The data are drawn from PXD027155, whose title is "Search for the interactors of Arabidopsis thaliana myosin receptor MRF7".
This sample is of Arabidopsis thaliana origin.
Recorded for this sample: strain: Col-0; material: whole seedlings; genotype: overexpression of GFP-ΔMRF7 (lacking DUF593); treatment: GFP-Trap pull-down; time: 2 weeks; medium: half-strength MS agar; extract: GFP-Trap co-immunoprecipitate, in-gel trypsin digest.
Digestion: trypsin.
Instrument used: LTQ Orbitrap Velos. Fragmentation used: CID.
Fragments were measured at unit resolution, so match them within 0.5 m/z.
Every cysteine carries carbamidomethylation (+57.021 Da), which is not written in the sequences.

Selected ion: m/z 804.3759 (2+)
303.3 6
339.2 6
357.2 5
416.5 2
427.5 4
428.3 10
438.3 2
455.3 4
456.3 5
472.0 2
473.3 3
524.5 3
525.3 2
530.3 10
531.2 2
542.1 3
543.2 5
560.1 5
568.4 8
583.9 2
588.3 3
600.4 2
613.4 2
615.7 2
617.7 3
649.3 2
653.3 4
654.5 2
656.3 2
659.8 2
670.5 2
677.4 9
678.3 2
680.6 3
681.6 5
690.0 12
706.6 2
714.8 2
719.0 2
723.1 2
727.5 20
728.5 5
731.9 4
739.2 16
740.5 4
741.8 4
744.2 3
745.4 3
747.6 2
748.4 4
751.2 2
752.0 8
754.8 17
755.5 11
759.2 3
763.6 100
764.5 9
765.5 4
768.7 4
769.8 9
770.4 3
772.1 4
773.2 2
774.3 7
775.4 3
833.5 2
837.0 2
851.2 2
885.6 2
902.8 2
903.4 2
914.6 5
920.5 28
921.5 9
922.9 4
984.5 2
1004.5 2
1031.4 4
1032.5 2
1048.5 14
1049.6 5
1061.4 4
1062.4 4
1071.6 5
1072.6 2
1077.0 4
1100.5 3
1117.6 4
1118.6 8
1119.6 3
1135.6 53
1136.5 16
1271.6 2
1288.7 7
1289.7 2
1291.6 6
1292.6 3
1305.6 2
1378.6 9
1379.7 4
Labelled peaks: y2 303.3, y4 530.3, y5 677.4, y7 920.5, y8 1048.5, y9 1135.6, y11 1291.6, y12 1378.6, y12^2 690.0, b5 473.3, b12 1305.6, y6-NH3 774.3, y8-NH3 1031.4, y9-H2O 1117.6, y9-NH3 1118.6, b4-NH3 357.2, b5-H2O 455.3, b5-NH3 456.3, b6-NH3 543.2, b10-NH3 1061.4, y4+i 531.2, y5+i 678.3, y6-NH3+i 775.4, y7+i 921.5, y8-NH3+i 1032.5, y8+i 1049.6, y9-NH3+i 1119.6, y9+i 1136.5, y11+i 1292.6, y12+i 1379.7
First choice: QTSGVSQENM(ox)NLQR (confidence 99%)
Modifications: oxidation on M10
Molecular formula: C62H106N22O26S
Theoretical neutral mass: 1606.7369 Da
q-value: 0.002
Observed mass: 1606.737 Da
Cleavage: one end was not made by the enzyme